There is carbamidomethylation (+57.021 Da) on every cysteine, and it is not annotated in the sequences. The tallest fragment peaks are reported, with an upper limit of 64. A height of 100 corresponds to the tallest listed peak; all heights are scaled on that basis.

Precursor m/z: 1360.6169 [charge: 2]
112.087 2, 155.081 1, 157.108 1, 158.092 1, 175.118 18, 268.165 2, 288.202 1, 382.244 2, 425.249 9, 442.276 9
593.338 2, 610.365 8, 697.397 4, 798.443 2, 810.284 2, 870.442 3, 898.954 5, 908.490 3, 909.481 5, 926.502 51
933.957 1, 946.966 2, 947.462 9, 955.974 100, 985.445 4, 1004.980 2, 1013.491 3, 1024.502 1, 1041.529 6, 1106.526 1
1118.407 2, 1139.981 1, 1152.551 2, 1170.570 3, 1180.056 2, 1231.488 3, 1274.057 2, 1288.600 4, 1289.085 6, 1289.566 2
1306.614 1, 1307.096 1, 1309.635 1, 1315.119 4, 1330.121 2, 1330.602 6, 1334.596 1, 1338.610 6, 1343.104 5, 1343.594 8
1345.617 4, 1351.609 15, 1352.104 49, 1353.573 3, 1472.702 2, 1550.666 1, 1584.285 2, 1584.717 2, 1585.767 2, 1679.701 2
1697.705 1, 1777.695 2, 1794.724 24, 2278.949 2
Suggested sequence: SGGCFWDNGHLYREDQTSPAPGLR
Reliability: firm, 99%
Runners-up: -
Chemical formula: C117H170N36O38S; Error: -0.2 ppm; Cleavages seen: 17 of 23; From protein: Phosphoinositide-3-kinase-interacting protein 1 (PIK3IP1, Q96FE7); Precursor neutral mass: 2719.219 Da; Order not shown by the fragments: S1-C4, Y12-R13, P19-A20, P21-G22
Peak annotations:
- imm(R-NH3), 112.087
- PG internal, 155.081
- y1-H2O, 157.108
- y1-NH3, 158.092
- y1, 175.118
- PGL internal, 268.165
- y2, 288.202
- y4-NH3, 425.249
- y4, 442.276
- y6-NH3, 593.338
- y6, 610.365
- y7, 697.397
- y8, 798.443
- b7, 810.284
- y15(2+), 870.442
- y16(2+), 898.954
- y9-H2O, 908.490
- y9-NH3, 909.481
- y9, 926.502
- y17-H2O(2+), 946.966
- y17-NH3(2+), 947.462
- y17(2+), 955.974
- y18-NH3(2+), 1004.980
- y18(2+), 1013.491
- y10-NH3, 1024.502
- y10, 1041.529
- y19(2+), 1106.526
- b10, 1118.407
- b20(2+), 1139.981
- y11-H2O, 1152.551
- y11, 1170.570
- y20(2+), 1180.056
- b11, 1231.488
- y12-NH3, 1309.635
- precursor-H2O(2+), 1351.609
- precursor-NH3(2+), 1352.104
- y13-NH3, 1472.702
- b13, 1550.666
- b14, 1679.701
- b15-NH3, 1777.695
- b15, 1794.724
- b20, 2278.949

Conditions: Derived from Homo sapiens. How were the ions fragmented? By HCD.